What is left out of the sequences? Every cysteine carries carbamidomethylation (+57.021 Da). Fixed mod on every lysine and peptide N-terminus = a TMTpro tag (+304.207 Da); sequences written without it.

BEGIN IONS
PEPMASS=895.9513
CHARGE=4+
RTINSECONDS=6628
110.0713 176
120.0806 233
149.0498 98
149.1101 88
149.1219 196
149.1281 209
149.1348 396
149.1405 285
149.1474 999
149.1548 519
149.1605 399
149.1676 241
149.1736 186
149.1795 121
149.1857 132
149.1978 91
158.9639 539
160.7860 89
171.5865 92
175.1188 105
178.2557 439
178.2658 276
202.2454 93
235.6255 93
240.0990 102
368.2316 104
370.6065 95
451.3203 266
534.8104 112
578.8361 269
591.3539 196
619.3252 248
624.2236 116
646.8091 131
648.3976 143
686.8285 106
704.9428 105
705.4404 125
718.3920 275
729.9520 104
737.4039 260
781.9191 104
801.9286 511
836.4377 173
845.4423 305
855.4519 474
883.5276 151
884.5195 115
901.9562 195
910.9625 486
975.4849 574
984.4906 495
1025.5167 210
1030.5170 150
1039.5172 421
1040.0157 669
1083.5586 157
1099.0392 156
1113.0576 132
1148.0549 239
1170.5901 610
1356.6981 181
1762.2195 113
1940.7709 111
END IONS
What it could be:
  VELAGRPEPGYESMEQFSVSVEHVAEMLR [99%]
Modifications: only the fixed ones; Mass error: +2.7 ppm; Cleavages seen: 15 of 28; Observed mass: 3579.776 Da
Assignments: imm. H at 110.0713, imm. F at 120.0806, y1+ at 175.1188, b8++ at 578.8361, y5+ at 619.3252, y6+ at 718.3920, b11++ at 737.4039, b12++ at 801.9286, b13-H2O++ at 836.4377, b13++ at 845.4423, y7+ at 855.4519, b14-H2O++ at 901.9562, b14++ at 910.9625, b15++ at 975.4849, y8+ at 984.4906, b16-H2O++ at 1030.5170, b16++ at 1039.5172, b16++ iso1 at 1040.0157, y9+ at 1083.5586, b17++ at 1113.0576, b18-NH3++ at 1148.0549, y10+ at 1170.5901, y12+ at 1356.6981

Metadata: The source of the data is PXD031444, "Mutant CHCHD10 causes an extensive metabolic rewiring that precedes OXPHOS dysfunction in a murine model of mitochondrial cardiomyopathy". Organism(s): Mus musculus. Conditions of this sample: material: heart. The peptides result from digestion with trypsin. Instrument: Orbitrap Fusion Lumos (fragmentation by HCD).